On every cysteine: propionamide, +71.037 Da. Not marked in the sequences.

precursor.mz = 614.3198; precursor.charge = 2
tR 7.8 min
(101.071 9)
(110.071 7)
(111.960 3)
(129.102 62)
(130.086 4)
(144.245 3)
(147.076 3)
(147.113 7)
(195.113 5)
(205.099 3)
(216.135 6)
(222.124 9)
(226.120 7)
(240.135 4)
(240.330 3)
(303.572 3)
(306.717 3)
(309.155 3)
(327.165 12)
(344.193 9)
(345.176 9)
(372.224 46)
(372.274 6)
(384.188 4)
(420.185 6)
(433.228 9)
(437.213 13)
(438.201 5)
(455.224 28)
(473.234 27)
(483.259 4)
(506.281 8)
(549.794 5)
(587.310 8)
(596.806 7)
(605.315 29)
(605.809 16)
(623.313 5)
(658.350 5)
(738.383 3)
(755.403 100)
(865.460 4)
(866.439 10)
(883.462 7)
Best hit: ESKQPASQPQK (confident, 99%)
Modified residues: none; Elemental formula: C51H86N16O19; Theoretical neutral mass: 1226.6255 Da; Error: -0.4 ppm; Backbone bonds with an ion: 8 of 10; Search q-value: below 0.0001; Protein match: MICOS complex subunit MIC60 (IMMT, F1MXX0); Residues: 120-130; Precursor neutral mass: 1226.625 Da
Fragment matches: Q immonium 101.071 | y1-H2O 129.102 | y1-NH3 130.086 | y1 147.113 | int SK 216.135 | int QP 226.120 | b3-H2O 327.165 | int SKQ 344.193 | b3 345.176 | y3 372.224 | int QPAS 384.188 | y8-H2O 2+ 433.228 | b4-H2O 455.224 | b4 473.234 | y4-NH3 483.259 | y9 2+ 506.281 | y10 2+ 549.794 | y5 587.310 | precursor-H2O 2+ 605.315 | precursor-NH3 2+ 605.809 | b6-H2O 623.313 | y6 658.350 | y7-NH3 738.383 | y7 755.403 | y8-NH3 866.439 | y8 883.462

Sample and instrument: The sample was sourced from Bos taurus. Conditions of this sample: strain: German Holstein; material: kidney cortex and medulla; medium: total mixed ration, 15% crude protein. enzyme=trypsin. Spectrometer: Q Exactive HF.